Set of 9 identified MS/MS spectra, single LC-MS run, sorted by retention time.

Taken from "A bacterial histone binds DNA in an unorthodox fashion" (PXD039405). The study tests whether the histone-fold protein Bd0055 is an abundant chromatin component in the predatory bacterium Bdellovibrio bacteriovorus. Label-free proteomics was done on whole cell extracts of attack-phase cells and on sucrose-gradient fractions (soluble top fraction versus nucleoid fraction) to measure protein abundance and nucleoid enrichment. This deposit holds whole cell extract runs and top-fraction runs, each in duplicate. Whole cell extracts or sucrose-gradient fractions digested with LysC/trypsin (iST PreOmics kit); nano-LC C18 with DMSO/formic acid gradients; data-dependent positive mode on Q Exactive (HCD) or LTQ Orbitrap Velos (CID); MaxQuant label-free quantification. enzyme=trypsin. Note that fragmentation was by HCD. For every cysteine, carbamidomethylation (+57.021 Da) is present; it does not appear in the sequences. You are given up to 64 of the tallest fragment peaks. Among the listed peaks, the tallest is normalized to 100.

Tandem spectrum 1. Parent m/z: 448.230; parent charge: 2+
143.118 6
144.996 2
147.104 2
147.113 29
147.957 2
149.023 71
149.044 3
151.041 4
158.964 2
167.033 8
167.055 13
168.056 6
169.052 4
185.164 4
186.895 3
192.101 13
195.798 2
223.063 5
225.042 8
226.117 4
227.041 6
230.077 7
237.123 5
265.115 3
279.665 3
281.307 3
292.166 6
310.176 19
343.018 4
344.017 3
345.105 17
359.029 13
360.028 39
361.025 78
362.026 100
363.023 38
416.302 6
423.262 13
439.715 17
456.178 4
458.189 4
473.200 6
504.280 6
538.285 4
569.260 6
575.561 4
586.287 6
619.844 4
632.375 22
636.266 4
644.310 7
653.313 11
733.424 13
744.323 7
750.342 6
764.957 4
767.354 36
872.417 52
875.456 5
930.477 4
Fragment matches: 147.113 = y1, 310.176 = y2, 423.262 = y3, 538.285 = y4, 653.313 = y5, 767.354 = y6, 473.200 = b4, 586.287 = b5, 292.166 = y2-18, 750.342 = y6-17, 226.117 = b2-17, 456.178 = b4-17, 569.260 = b5-17, 439.715 = parent-17^2+, 345.105 = int(NDD), 458.189 = int(NDDL)
Putative IDs:
  KNDDLYK: 99%

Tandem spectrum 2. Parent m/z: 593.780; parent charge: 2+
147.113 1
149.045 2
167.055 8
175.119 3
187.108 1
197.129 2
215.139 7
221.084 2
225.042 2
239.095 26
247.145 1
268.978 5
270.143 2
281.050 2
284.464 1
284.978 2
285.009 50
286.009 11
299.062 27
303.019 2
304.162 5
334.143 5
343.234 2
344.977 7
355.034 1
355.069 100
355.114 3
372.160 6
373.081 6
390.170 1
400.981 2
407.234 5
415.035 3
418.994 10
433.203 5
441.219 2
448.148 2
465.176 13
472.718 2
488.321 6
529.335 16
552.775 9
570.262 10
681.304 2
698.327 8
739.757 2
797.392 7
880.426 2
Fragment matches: 175.119 = y1, 304.162 = y2, 433.203 = y3, 570.262 = y4, 698.327 = y5, 797.392 = y6, 472.718 = y7^2+, 390.170 = b3, 681.304 = y5-17, 880.426 = y7-64, 372.160 = b3-18, 215.139 = a2
Putative IDs:
  ELM[+15.9949]VQHEER: 90%

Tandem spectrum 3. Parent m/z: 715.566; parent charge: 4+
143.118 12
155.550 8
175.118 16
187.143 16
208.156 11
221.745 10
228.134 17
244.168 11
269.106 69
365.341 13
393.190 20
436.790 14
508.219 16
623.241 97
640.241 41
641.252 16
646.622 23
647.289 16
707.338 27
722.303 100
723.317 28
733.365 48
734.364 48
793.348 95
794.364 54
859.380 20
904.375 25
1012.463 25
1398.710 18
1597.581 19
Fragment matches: 175.118 = y1, 393.190 = y3, 508.219 = y4, 623.241 = y5, 722.303 = y6, 793.348 = y7, 269.106 = b2, 640.241 = b5, 904.375 = y8-17, 228.134 = int(QV)
Putative IDs:
  MHNEQVQGLVSHDGM[+15.9949]TGTQAVDDMSR: 90%

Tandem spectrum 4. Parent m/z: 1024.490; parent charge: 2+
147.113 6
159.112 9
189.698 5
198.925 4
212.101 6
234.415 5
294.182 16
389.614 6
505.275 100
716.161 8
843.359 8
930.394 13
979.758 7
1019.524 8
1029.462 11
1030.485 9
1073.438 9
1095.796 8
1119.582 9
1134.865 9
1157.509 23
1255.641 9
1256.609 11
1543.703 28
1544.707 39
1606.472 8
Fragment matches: 147.113 = y1, 294.182 = y2, 505.275 = y4, 1019.524 = y9, 1255.641 = y11, 930.394 = b9, 1029.462 = b10, 1157.509 = b11, 1256.609 = b12, 1543.703 = b15, 159.112 = a2, 212.101 = int(PN), 1544.707 = b15 isotope
Putative IDs:
  SVAGADEYHVQVATDPNFK: 90%

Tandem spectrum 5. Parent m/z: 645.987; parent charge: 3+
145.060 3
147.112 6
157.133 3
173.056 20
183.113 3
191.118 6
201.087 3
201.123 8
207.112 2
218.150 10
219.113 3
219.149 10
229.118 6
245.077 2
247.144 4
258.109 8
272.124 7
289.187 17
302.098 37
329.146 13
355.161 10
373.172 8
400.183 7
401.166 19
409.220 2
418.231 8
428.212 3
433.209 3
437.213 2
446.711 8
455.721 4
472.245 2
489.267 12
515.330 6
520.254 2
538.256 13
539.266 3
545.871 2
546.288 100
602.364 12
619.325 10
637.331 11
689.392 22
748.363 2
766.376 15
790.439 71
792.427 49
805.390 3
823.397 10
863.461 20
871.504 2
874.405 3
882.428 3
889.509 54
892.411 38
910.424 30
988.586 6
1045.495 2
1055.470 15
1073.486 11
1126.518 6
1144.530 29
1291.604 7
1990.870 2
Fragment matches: 147.112 = y1, 218.150 = y2, 289.187 = y3, 418.231 = y4, 489.267 = y5, 546.288 = y6, 792.427 = y8, 863.461 = y9, 437.213 = b4, 219.113 = b4^2+, 538.256 = b5, 637.331 = b6, 766.376 = b7, 823.397 = b8, 910.424 = b9, 455.721 = b9^2+, 1073.486 = b10, 1144.530 = b11, 1291.604 = b12, 201.123 = y2-17, 472.245 = y5-17, 520.254 = b5-18, 619.325 = b6-18, 748.363 = b7-18, 805.390 = b8-18, 892.411 = b9-18, 446.711 = b9-18^2+, 1055.470 = b10-18, 1126.518 = b11-18, 157.133 = a2, 409.220 = a4, 882.428 = a9, 1045.495 = a10, 145.060 = int(GS), 201.087 = int(AE), 219.149 = int(FV-28), 229.118 = int(ID), 247.144 = int(FV), 258.109 = int(GAE), 272.124 = int(AEA), 329.146 = int(GAEA), 373.172 = int(VEGS)
Putative IDs:
  AIDHTVEGSYAFVGAEAAK: 99%

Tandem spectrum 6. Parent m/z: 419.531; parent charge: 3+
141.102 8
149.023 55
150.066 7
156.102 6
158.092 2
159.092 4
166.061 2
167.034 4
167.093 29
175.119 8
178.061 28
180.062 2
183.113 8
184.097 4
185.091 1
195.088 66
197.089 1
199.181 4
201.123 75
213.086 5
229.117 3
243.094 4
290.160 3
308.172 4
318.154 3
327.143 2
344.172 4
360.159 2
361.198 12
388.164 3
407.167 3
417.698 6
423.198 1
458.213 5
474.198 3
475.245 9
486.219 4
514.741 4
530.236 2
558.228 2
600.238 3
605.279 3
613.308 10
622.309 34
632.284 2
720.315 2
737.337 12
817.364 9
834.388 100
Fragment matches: 175.119 = y1, 361.198 = y2, 475.245 = y3, 622.309 = y4, 737.337 = y5, 834.388 = y6, 417.698 = y6^2+, 514.741 = y8^2+, 229.117 = b2, 423.198 = b4, 158.092 = y1-17, 344.172 = y2-17, 458.213 = y3-17, 605.279 = y4-17, 720.315 = y5-17, 817.364 = y6-17, 201.123 = a2, 167.093 = int(GH-28), 185.091 = int(PD-28), 195.088 = int(GH), 213.086 = int(PD), 308.172 = int(LGH), 407.167 = int(GHPD), 474.198 = int(PDFN), 159.092 = Imm-W
Putative IDs:
  DLGHPDFNWR: 99%

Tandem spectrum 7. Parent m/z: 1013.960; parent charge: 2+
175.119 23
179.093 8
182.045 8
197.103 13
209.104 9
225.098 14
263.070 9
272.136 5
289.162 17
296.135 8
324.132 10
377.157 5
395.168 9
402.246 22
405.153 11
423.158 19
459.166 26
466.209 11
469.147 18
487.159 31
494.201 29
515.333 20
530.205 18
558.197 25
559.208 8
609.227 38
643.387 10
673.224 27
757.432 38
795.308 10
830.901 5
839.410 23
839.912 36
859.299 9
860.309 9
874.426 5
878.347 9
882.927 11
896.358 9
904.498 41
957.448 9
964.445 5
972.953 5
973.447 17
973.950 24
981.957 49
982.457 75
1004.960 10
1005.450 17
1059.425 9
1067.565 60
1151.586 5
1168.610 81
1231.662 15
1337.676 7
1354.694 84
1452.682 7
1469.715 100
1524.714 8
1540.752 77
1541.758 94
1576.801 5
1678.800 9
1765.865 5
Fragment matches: 175.119 = y1, 289.162 = y2, 402.246 = y3, 515.333 = y4, 643.387 = y5, 757.432 = y6, 904.498 = y7, 1067.565 = y8, 1168.610 = y9, 1354.694 = y10, 1469.715 = y11, 1540.752 = y12, 839.410 = y13^2+, 882.927 = y14^2+, 263.070 = b2, 487.159 = b4, 558.197 = b5, 673.224 = b6, 859.299 = b7, 272.136 = y2-17, 1151.586 = y9-17, 1452.682 = y11-17, 830.901 = y13-17^2+, 469.147 = b4-18, 494.201 = b5-64, 609.227 = b6-64, 795.308 = b7-64, 896.358 = b8-64, 459.166 = a4, 530.205 = a5, 981.957 = parent-64^2+, 1004.960 = parent-18^2+, 1005.450 = parent-17^2+, 197.103 = int(SH-28), 209.104 = int(HA), 225.098 = int(SH), 296.135 = int(SHA), 324.132 = int(HAD), 839.912 = y13^2+ isotope, 860.309 = b7 isotope, 982.457 = parent-64^2+ isotope, 1541.758 = y12 isotope
Putative IDs:
  DM[+15.9949]SHADWTYFNQLLNR: 99%

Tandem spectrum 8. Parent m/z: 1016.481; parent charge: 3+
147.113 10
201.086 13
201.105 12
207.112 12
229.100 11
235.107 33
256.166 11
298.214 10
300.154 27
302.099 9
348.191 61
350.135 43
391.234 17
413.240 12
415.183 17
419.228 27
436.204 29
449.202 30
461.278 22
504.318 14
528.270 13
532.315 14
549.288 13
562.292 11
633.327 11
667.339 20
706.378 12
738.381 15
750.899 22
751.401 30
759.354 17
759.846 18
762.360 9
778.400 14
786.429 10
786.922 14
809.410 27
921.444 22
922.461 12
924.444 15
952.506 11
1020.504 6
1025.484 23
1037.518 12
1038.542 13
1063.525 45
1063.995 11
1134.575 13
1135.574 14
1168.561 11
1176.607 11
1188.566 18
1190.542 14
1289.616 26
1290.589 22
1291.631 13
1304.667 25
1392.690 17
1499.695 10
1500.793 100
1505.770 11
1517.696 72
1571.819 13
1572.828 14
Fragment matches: 147.113 = y1, 667.339 = y6, 738.381 = y7, 809.410 = y8, 924.444 = y9, 1025.484 = y10, 1188.566 = y11, 1289.616 = y12, 1517.696 = y14, 759.354 = y14^2+, 350.135 = b3, 449.202 = b4, 562.292 = b5, 633.327 = b6, 762.360 = b7, 1190.542 = b11, 1499.695 = y14-18, 1291.631 = y24-17^2+, 413.240 = int(VLAE)
Putative IDs:
  DAYVLAEGQNELQVPMTYTDAAGNTFTK: 99%

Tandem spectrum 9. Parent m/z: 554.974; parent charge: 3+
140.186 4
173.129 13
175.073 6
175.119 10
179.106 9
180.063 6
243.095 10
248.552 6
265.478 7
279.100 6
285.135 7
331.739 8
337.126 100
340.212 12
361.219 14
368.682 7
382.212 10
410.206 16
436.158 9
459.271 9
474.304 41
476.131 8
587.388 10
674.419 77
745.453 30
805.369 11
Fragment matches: 175.119 = y1, 361.219 = y3, 474.304 = y4, 587.388 = y5, 674.419 = y6, 745.453 = y7, 805.369 = b7, 410.206 = b4-18
Putative IDs:
  EQGLVYDLASLLSVR: 99%